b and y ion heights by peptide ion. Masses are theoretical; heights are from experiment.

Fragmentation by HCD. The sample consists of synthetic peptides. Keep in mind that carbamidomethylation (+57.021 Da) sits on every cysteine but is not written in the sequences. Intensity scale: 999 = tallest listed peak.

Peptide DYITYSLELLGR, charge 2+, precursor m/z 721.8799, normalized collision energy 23
m/z 175.1190 (I=60)(y1+) m/z 232.1404 (I=190)(y2+) m/z 279.0975 (I=659)(b2+) m/z 345.2245 (I=120)(y3+) m/z 392.1816 (I=270)(b3+)
m/z 458.3085 (I=140)(y4+) m/z 475.7689 (I=50)(y8++) m/z 493.2293 (I=280)(b4+) m/z 526.2928 (I=50)(y9++) m/z 582.8348 (I=160)(y10++)
m/z 587.3511 (I=270)(y5+) m/z 656.2926 (I=50)(b5+) m/z 700.4352 (I=410)(y6+) m/z 743.3246 (I=80)(b6+) m/z 787.4672 (I=709)(y7+)
m/z 856.4087 (I=30)(b7+) m/z 950.5306 (I=539)(y8+) m/z 1051.5782 (I=999)(y9+) m/z 1098.5354 (I=30)(b9+) m/z 1164.6624 (I=190)(y10+)
m/z 1211.6194 (I=40)(b10+)

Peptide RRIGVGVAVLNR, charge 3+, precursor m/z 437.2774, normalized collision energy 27
m/z 157.1084 (I=140)(b2++) m/z 175.1190 (I=809)(y1+) m/z 213.6504 (I=20)(b3++) m/z 242.1611 (I=70)(b4++) m/z 251.1608 (I=80)(y4++)
m/z 286.6794 (I=80)(y5++) m/z 289.1619 (I=150)(y2+) m/z 291.6954 (I=100)(b5++) m/z 313.2095 (I=20)(b2+) m/z 320.2061 (I=200)(b6++)
m/z 336.2136 (I=20)(y6++) m/z 369.7403 (I=220)(b7++) m/z 402.2459 (I=759)(y3+) m/z 405.2589 (I=509)(b8++) m/z 442.7693 (I=20)(y9++)
m/z 454.7931 (I=999)(b9++) m/z 483.3150 (I=20)(b4+) m/z 501.3144 (I=529)(y4+) m/z 511.3351 (I=470)(b10++) m/z 568.3566 (I=669)(b11++)
m/z 572.3515 (I=749)(y5+) m/z 577.3618 (I=280)(y11++) m/z 639.4049 (I=30)(b6+) m/z 671.4199 (I=80)(y6+) m/z 728.4413 (I=160)(y7+)
m/z 809.5104 (I=10)(b8+) m/z 827.5098 (I=20)(y8+) m/z 884.5312 (I=30)(y9+) m/z 908.5789 (I=10)(b9+) m/z 997.6153 (I=50)(y10+)

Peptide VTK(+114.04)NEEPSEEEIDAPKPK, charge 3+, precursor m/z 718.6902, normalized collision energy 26
m/z 147.1128 (I=50)(y1+) m/z 201.1234 (I=170)(b2+) m/z 244.1656 (I=250)(y2+) m/z 270.6788 (I=90)(y5++) m/z 328.1923 (I=40)(y6++)
m/z 384.7343 (I=100)(y7++) m/z 443.2613 (I=200)(b3+) m/z 469.3133 (I=370)(y4+) m/z 500.2407 (I=40)(b8++) m/z 513.7769 (I=100)(y9++)
m/z 540.3504 (I=470)(y5+) m/z 557.3042 (I=80)(b4+) m/z 564.7620 (I=110)(b9++) m/z 578.2982 (I=80)(y10++) m/z 629.2833 (I=230)(b10++)
m/z 655.3774 (I=999)(y6+) m/z 670.3406 (I=899)(y12++) m/z 686.3468 (I=230)(b5+) m/z 693.8046 (I=330)(b11++) m/z 734.8619 (I=80)(y13++)
m/z 750.3466 (I=70)(b12++) m/z 768.4614 (I=579)(y7+) m/z 799.3832 (I=230)(y14++) m/z 807.8601 (I=120)(b13++) m/z 815.3893 (I=609)(b6+)
m/z 843.3787 (I=60)(b14++) m/z 856.4047 (I=450)(y15++) m/z 897.5040 (I=460)(y8+) m/z 977.4736 (I=699)(y16++) m/z 999.4742 (I=110)(b8+)
m/z 1026.5466 (I=290)(y9+) m/z 1027.9974 (I=290)(y17++) m/z 1128.5167 (I=110)(b9+) m/z 1155.5892 (I=120)(y10+) m/z 1242.6212 (I=120)(y11+)
m/z 1257.5593 (I=110)(b10+) m/z 1339.6740 (I=180)(y12+) m/z 1386.6019 (I=140)(b11+)

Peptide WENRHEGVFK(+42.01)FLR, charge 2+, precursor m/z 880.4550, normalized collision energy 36
m/z 175.1190 (I=999)(y1+) m/z 288.2030 (I=80)(y2+) m/z 316.1292 (I=80)(b2+) m/z 435.2714 (I=80)(y3+) m/z 455.2017 (I=130)(b7++)
m/z 504.7359 (I=80)(b8++) m/z 578.2701 (I=80)(b9++) m/z 586.2732 (I=280)(b4+) m/z 663.3229 (I=230)(b10++) m/z 722.8940 (I=509)(y11++)
m/z 752.4454 (I=220)(y5+) m/z 852.3748 (I=100)(b6+) m/z 908.5353 (I=589)(y7+) m/z 1037.5779 (I=440)(y8+) m/z 1174.6367 (I=719)(y9+)

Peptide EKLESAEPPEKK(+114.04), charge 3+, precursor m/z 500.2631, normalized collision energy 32
m/z 131.0815 (I=20)(y1++) m/z 258.1448 (I=70)(b2+) m/z 261.1557 (I=50)(y1+) m/z 308.1767 (I=100)(y4++) m/z 356.7030 (I=999)(y5++)
m/z 371.2289 (I=80)(b3+) m/z 389.2507 (I=140)(y2+) m/z 500.2715 (I=70)(b4+) m/z 518.2933 (I=50)(y3+) m/z 587.3035 (I=30)(b5+)
m/z 615.3461 (I=509)(y4+) m/z 658.3406 (I=100)(b6+) m/z 712.3988 (I=490)(y5+) m/z 787.3832 (I=90)(b7+)

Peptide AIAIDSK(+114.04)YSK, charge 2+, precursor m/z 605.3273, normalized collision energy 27
m/z 147.1128 (I=30)(y1+) m/z 185.1284 (I=440)(b2+) m/z 234.1448 (I=40)(y2+) m/z 256.1656 (I=330)(b3+) m/z 369.2496 (I=30)(b4+)
m/z 397.2082 (I=50)(y3+) m/z 421.2061 (I=10)(y6++) m/z 477.7482 (I=70)(y7++) m/z 484.2766 (I=10)(b5+) m/z 513.2667 (I=210)(y8++)
m/z 569.8088 (I=40)(y9++) m/z 639.3461 (I=40)(y4+) m/z 726.3781 (I=170)(y5+) m/z 841.4050 (I=669)(y6+) m/z 954.4891 (I=410)(y7+)
m/z 976.5098 (I=10)(b8+) m/z 1025.5262 (I=999)(y8+) m/z 1063.5419 (I=10)(b9+)

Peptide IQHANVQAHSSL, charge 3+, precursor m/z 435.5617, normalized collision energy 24
m/z 110.0706 (I=111)(immonium H) m/z 132.1019 (I=518)(y1+) m/z 219.1339 (I=148)(y2+) m/z 242.1499 (I=185)(b2+) m/z 282.6481 (I=259)(b5++)
m/z 321.6639 (I=185)(y6++) m/z 332.1823 (I=370)(b6++) m/z 371.1981 (I=74)(y7++) m/z 379.2088 (I=222)(b3+) m/z 396.2116 (I=185)(b7++)
m/z 443.2249 (I=222)(y4+) m/z 450.2459 (I=222)(b4+) m/z 500.2596 (I=222)(b9++) m/z 514.2620 (I=999)(y5+) m/z 532.2676 (I=333)(y10++)
m/z 543.7756 (I=222)(b10++) m/z 564.2889 (I=814)(b5+) m/z 587.2916 (I=888)(b11++) m/z 596.2969 (I=296)(y11++) m/z 642.3206 (I=851)(y6+)
m/z 663.3573 (I=333)(b6+)

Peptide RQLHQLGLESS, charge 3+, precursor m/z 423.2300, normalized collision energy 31
m/z 106.0499 (I=280)(y1+) m/z 193.0819 (I=170)(y2+) m/z 268.1586 (I=30)(b4++) m/z 285.1670 (I=20)(b2+) m/z 332.1879 (I=460)(b5++)
m/z 388.7299 (I=170)(b6++) m/z 398.2510 (I=60)(b3+) m/z 417.2407 (I=999)(b7++) m/z 473.7827 (I=150)(b8++) m/z 535.3099 (I=220)(b4+)
m/z 538.3040 (I=140)(b9++) m/z 581.8200 (I=20)(b10++) m/z 663.3685 (I=80)(b5+) m/z 776.4526 (I=30)(b6+) m/z 833.4741 (I=80)(b7+)
m/z 946.5581 (I=10)(b8+)

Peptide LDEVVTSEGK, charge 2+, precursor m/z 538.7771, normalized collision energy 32
m/z 147.1128 (I=20)(y1+) m/z 204.1343 (I=190)(y2+) m/z 229.1183 (I=749)(b2+) m/z 310.6661 (I=20)(y6++) m/z 333.1768 (I=90)(y3+)
m/z 358.1609 (I=460)(b3+) m/z 420.2089 (I=280)(y4+) m/z 457.2293 (I=130)(b4+) m/z 521.2566 (I=669)(y5+) m/z 620.3250 (I=999)(y6+)
m/z 719.3934 (I=440)(y7+) m/z 848.4360 (I=549)(y8+) m/z 963.4630 (I=529)(y9+)

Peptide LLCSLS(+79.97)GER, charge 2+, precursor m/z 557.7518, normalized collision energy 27
m/z 175.1190 (I=100)(y1+) m/z 227.1754 (I=799)(b2+) m/z 361.1830 (I=180)(y3+) m/z 387.2061 (I=250)(b3+) m/z 444.6677 (I=929)(y7++)
m/z 474.2381 (I=40)(b4+) m/z 501.2097 (I=230)(y8++) m/z 528.1814 (I=180)(y4+) m/z 641.2654 (I=70)(y5+) m/z 728.2975 (I=569)(y6+)
m/z 888.3281 (I=999)(y7+) m/z 1001.4122 (I=160)(y8+)

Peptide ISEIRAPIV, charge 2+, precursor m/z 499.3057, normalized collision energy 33
m/z 118.0863 (I=130)(y1+) m/z 201.1234 (I=160)(b2+) m/z 300.1792 (I=10)(b5++) m/z 328.2231 (I=60)(y3+) m/z 330.1660 (I=30)(b3+)
m/z 335.6978 (I=90)(b6++) m/z 384.2242 (I=60)(b7++) m/z 399.2476 (I=20)(y7++) m/z 555.3613 (I=110)(y5+) m/z 599.3511 (I=70)(b5+)
m/z 668.4454 (I=310)(y6+) m/z 670.3882 (I=240)(b6+) m/z 767.4410 (I=130)(b7+) m/z 797.4880 (I=480)(y7+) m/z 880.5251 (I=150)(b8+)
m/z 884.5200 (I=999)(y8+)

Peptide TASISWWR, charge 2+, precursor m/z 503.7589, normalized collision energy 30
m/z 173.0921 (I=380)(b2+) m/z 175.1190 (I=60)(y1+) m/z 260.1241 (I=130)(b3+) m/z 361.1983 (I=60)(y2+) m/z 547.2776 (I=120)(y3+)
m/z 634.3096 (I=689)(y4+) m/z 747.3937 (I=210)(y5+) m/z 834.4257 (I=999)(y6+) m/z 905.4628 (I=70)(y7+)

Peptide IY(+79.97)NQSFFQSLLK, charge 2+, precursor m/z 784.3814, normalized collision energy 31
m/z 147.1128 (I=160)(y1+) m/z 260.1969 (I=190)(y2+) m/z 357.1210 (I=999)(b2+) m/z 373.2809 (I=90)(y3+) m/z 460.3130 (I=320)(y4+)
m/z 471.1639 (I=370)(b3+) m/z 588.3715 (I=220)(y5+) m/z 599.2225 (I=200)(b4+) m/z 686.2545 (I=70)(b5+) m/z 735.4399 (I=460)(y6+)
m/z 833.3229 (I=50)(b6+) m/z 882.5084 (I=410)(y7+) m/z 969.5404 (I=789)(y8+) m/z 980.3914 (I=30)(b7+) m/z 1097.5990 (I=260)(y9+)
m/z 1211.6418 (I=619)(y10+) m/z 1454.6715 (I=200)(y11+)

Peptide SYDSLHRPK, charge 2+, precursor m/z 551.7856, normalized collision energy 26
m/z 147.1128 (I=110)(y1+) m/z 244.1656 (I=649)(y2+) m/z 251.1026 (I=430)(b2+) m/z 366.1296 (I=330)(b3+) m/z 369.2245 (I=350)(y6++)
m/z 400.2667 (I=500)(y3+) m/z 426.7379 (I=669)(y7++) m/z 453.1616 (I=180)(b4+) m/z 508.2696 (I=150)(y8++) m/z 537.3256 (I=969)(y4+)
m/z 650.4097 (I=320)(y5+) m/z 703.3046 (I=120)(b6+) m/z 737.4417 (I=450)(y6+) m/z 852.4686 (I=869)(y7+) m/z 859.4057 (I=999)(b7+)